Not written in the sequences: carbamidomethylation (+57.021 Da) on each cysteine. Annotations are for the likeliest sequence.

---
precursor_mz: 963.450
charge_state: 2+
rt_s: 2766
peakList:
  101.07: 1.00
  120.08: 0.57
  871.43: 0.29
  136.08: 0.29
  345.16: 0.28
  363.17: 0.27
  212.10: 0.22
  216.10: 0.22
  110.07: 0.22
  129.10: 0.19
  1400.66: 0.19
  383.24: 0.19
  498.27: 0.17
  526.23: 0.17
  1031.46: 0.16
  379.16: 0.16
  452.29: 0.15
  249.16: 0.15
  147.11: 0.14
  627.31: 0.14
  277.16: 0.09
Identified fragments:
147.11 → y1+ +K
383.24 → y3+ +HV
498.27 → y4+ +D
627.31 → y5+ +E
871.43 → y7+ +PF
1031.46 → y8+ +C
1400.66 → y11+ +LQQ
363.17 → b3+ +FSQ
526.23 → b4+ +Y
129.10 → y1-H2O+
345.16 → b3-H2O+
216.10 → SQ internal
249.16 → YL-CO internal
277.16 → YL internal
379.16 → SQY internal
101.07 → Q immonium
110.07 → H immonium
120.08 → F immonium
136.08 → Y immonium
Possible peptides:
1. FSQYLQQCPFEDHVK - 99%
PTMs: only the fixed ones; Formula: C87H124N22O26S; Backbone bonds with an ion: 8 of 14; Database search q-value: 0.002; Protein: Albumin (ALB, P35747); Protein positions: 51-65; Species: Equus caballus; Precursor neutral mass: 1924.885 Da; Specificity: one end was not made by the enzyme; Order taken from the database: F1-Q3, L5-Q7, P9-F10, H13-V14

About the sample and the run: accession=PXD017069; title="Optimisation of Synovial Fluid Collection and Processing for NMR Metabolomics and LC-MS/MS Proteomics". The sample was taken from Equus caballus. Recorded for this sample: material: synovial fluid; digestion: Lys-C then trypsin. The protease used was trypsin. Source instrument: Q Exactive.